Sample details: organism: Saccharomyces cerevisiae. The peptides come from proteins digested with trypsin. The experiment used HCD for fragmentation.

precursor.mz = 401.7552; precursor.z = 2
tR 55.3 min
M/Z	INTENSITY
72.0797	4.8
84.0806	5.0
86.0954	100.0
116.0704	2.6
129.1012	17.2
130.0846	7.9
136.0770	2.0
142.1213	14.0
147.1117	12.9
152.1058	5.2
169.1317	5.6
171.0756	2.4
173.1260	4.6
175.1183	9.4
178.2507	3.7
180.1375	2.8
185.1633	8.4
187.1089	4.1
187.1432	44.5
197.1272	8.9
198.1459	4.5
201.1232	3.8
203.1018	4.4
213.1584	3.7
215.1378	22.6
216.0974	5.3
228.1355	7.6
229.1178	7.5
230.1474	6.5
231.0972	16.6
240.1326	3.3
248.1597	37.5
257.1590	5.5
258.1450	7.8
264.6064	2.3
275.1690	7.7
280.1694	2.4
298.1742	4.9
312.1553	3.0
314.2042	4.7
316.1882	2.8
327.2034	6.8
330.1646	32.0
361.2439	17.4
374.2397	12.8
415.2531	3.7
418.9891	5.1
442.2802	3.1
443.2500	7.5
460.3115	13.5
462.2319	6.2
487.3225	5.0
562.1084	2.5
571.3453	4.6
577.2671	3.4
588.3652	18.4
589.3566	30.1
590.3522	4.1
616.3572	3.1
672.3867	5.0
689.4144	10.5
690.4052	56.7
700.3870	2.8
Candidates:
1. LTTIVQK - near certain, 99%
PTMs: none; Chemical formula: C36H67N9O11; Calculated mass: 801.4960 Da; Cleavages seen: 6 of 6; Measured neutral mass: 801.496 Da; Order taken from the database: none
Peak labels: 86.10 immonium L/I, 187.14 a2, 215.14 b2, 588.37 y5, 129.10 y1-H2O, 147.11 y1, 374.24 y3, 689.41 y6, 197.13 b2-H2O, 185.16 int. IV-CO, 130.08 y1-NH3, 258.15 y2-NH3, 275.17 y2, 257.16 y2-H2O, 487.32 y4, 84.08 immonium K-NH3, 672.39 y6-NH3, 298.17 b3-H2O, 72.08 immonium V, 314.20 int. TIV, 571.35 y5-NH3, 203.10 int. TT, 415.25 int. TTIV, 213.16 int. IV, 316.19 b3